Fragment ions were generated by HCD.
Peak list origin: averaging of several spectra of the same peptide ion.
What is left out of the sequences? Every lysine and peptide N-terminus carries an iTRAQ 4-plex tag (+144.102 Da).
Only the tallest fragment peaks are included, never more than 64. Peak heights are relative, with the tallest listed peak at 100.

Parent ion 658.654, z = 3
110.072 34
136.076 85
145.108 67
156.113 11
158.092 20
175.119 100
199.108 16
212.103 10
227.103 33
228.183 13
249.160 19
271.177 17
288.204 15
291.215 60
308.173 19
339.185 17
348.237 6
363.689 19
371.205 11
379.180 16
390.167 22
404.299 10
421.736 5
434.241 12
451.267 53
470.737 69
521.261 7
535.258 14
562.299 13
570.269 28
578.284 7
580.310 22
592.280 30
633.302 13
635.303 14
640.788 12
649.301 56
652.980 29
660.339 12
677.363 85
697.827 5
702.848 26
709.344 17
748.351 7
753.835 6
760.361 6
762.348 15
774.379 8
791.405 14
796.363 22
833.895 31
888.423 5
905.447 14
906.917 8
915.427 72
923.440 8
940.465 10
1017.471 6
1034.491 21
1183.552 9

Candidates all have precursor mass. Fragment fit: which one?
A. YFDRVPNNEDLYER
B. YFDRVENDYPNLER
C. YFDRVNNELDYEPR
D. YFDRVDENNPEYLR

Pick D, YFDRVDENNPEYLR. Matched ions (b and y): 9 for A, 10 for B, 7 for C and 23 for D.

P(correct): 99%
Annotation:
immonium Y 136.076
whole tag 145.108
y1-17 158.092
y1 175.119
internal PE-28 199.108
internal NP 212.103
internal PE 227.103
y2-17 271.177
y2 288.204
b1 308.173
y5^2 339.185
b4^2 363.689
internal DRV 371.205
internal PEY 390.167
y3-17 434.241
y3 451.267
b6^2 470.737
b7^2 535.258
y4-18 562.299
b3 570.269
y4 580.310
b8^2 592.280
b9-17^2 640.788
b9^2 649.301
parent-17^3 652.980
y5-17 660.339
y5 677.363
b10^2 697.827
y11^2 702.848
b4-17 709.344
b11-17^2 753.835
y12^2 760.361
b11^2 762.348
y6-17 774.379
y6 791.405
y13^2 833.895
y7-17 888.423
y7 905.447
b6-17 923.440
b6 940.465
y8-17 1017.471
y8 1034.491
b8 1183.552